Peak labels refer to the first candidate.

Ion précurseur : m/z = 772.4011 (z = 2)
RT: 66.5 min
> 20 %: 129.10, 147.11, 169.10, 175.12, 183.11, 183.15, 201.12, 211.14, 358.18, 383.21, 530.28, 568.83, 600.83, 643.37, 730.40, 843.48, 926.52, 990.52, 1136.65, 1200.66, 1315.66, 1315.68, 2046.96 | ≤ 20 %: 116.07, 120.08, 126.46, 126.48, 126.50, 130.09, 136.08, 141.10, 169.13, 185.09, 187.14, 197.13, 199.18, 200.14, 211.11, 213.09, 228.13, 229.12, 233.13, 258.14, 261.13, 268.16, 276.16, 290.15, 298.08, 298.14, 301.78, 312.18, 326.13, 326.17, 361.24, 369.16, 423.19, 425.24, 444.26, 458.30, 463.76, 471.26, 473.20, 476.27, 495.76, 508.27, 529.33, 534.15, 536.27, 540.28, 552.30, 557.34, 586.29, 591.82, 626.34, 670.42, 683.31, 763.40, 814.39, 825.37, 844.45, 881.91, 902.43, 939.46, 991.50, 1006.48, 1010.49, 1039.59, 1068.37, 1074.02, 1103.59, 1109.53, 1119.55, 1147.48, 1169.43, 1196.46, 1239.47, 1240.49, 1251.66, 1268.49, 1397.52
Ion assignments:
175.12  y1+ +R
312.18  y2+ +H
383.21  y3+ +A
530.28  y4+ +F
643.37  y5+ +I
730.40  y6+ +S
843.48  y7+ +L
990.52  y8+ +M(ox)
495.76  y8++
1103.59  y9+ +I
552.30  y9++
1200.66  y10+ +P
600.83  y10++
1315.68  y11+ +D
229.12  b2+ +EV
814.39  b7+
626.34  y5-NH3+
926.52  y8-CH4SO+
463.76  y8-CH4SO++
1136.65  y10-CH4SO+
568.83  y10-CH4SO++
591.82  y10-H2O++
211.11  b2-H2O+
326.13  b3-H2O+
423.19  b4-H2O+
536.27  b5-H2O+
683.31  b6-H2O+
201.12  a2+
763.40  precursor-H2O++
183.15  internal PI-CO
185.09  internal DP-CO
211.14  internal PI
213.09  internal DP
233.13  internal IM(ox)-CO
261.13  internal IM(ox)
326.17  internal DPI
358.18  internal PIM(ox)
471.26  internal PIM(ox)L
473.20  internal DPIM(ox)
120.08  imm(F)
Top candidate: EVDPIM(ox)LSIFAHR
Confidence: high
Molecular formula: C69H110N18O20S | Precursor mass error: +0.8 ppm | Matched intensity: 65% | Cleavages seen: 11 of 12 | Protein's organism: Sordaria macrospora | Neutral mass: 1542.788 Da | Stretches of unproven order: E1-V2

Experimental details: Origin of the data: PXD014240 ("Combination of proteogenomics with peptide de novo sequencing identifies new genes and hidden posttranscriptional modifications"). Sample species: Sordaria macrospora. Sample details: strain: R19027 (wild type); genotype: wild type; genome: PRJNA391581; material: mycelium; time: 7 days; medium: BMM liquid medium; method: trypsin digestion, pH 8. Peptides were produced with trypsin as the protease.